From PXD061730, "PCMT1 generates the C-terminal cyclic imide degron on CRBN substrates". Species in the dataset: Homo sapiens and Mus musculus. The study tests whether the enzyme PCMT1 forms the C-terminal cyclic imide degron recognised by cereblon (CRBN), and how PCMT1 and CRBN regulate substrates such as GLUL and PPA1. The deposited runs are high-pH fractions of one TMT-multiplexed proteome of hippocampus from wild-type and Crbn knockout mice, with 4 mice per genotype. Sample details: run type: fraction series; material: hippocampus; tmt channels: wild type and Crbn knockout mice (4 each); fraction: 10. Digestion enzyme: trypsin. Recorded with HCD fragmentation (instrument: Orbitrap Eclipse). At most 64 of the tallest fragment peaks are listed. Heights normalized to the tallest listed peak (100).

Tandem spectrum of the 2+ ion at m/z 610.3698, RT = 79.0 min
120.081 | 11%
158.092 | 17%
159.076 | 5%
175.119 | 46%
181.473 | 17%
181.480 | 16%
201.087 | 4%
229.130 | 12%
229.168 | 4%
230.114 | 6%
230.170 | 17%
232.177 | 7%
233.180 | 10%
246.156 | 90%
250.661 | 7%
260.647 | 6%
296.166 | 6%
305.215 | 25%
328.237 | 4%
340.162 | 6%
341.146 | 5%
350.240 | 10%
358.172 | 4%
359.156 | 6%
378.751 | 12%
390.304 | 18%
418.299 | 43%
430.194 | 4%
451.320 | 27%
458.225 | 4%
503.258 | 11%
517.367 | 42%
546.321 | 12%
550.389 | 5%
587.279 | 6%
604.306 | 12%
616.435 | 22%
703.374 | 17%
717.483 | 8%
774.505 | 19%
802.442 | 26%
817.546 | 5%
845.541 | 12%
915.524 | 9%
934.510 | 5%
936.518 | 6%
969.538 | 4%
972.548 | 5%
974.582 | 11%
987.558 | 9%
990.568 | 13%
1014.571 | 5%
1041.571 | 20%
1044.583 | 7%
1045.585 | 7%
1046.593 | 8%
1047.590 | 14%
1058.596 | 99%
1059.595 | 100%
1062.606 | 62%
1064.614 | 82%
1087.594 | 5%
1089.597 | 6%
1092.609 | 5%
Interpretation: (tmtpro)-LVVTGAEAR (0.99)
Modified residues: a TMTpro tag on the N-terminus | Monoisotopic mass: 1218.7257 Da | Precursor error: -0.5 ppm | Matched intensity: 41% | Bonds covered: 8 of 8 | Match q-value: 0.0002 | Source protein: STE20-like serine/threonine-protein kinase (Slk, O54988) | Residues: 654-662 | Taxon: Mus musculus | Observed mass: 1218.725 Da
Identified fragments:
158.092  y1-17
175.119  y1
229.130  y2-17
230.114  int TGA
246.156  y2
305.215  whole tag
358.172  y3-17
359.156  int TGAE
390.304  a1
418.299  b1
503.258  y5
517.367  b2
587.279  y6-17
604.306  y6
616.435  b3
703.374  y7
717.483  b4
774.505  b5
802.442  y8
817.546  a6
845.541  b6
974.582  b7